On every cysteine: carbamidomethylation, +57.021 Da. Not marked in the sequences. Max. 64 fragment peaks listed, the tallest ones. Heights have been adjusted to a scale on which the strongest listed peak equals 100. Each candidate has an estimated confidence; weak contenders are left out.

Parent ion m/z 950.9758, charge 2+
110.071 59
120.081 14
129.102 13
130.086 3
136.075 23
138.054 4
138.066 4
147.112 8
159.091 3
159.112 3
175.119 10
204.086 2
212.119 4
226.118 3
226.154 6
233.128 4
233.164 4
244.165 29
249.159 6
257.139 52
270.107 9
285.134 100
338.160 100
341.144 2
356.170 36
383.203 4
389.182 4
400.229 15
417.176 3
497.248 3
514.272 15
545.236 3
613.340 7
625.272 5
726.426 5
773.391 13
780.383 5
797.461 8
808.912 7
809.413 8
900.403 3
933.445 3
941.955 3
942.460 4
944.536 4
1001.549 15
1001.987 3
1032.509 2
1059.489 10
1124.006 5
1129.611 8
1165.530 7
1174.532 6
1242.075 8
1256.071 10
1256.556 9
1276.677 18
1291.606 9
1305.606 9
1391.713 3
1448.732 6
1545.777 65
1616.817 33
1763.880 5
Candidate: HFAPGDFQGFALVNPQR
Assignment confidence: very strong
Molecular formula: C88H125N25O23 | Monoisotopic mass: 1899.9380 Da | Protein match: Basement membrane-specific heparan sulfate proteoglycan core protein (HSPG2, P98160) | Location: 1347-1363 | Protein's organism: Homo sapiens
Explained peaks: [(110.071, "Imm-H"), (120.081, "Imm-F"), (175.119, "y1"), (226.118, "PQ internal"), (257.139, "a2"), (270.107, "PGD internal"), (285.134, "b2"), (338.160, "b3-H2O"), (341.144, "APGD internal"), (356.170, "b3"), (383.203, "y3-NH3"), (400.229, "y3"), (417.176, "PGDF internal"), (497.248, "y4-NH3"), (514.272, "y4"), (545.236, "PGDFQ internal"), (613.340, "y5"), (625.272, "b6"), (726.426, "y6"), (773.391, "y14++"), (797.461, "y7"), (808.912, "y15++"), (809.413, "y15++ isotope"), (900.403, "b8"), (942.460, "p-NH3++"), (944.536, "y8"), (1001.549, "y9"), (1129.611, "y10"), (1276.677, "y11"), (1391.713, "y12"), (1448.732, "y13"), (1545.777, "y14"), (1616.817, "y15"), (1763.880, "y16")]

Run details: Organism of origin: Homo sapiens. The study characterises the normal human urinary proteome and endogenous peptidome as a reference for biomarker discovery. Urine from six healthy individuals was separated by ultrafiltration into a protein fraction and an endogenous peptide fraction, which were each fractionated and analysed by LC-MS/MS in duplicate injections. The sample: material: urine; clinical group: healthy; extract: protein fraction (ultrafiltration retentate, digested); fraction: fraction 7-9; method: LC-MS/MS, Q Exactive. Peptides were fragmented with HCD.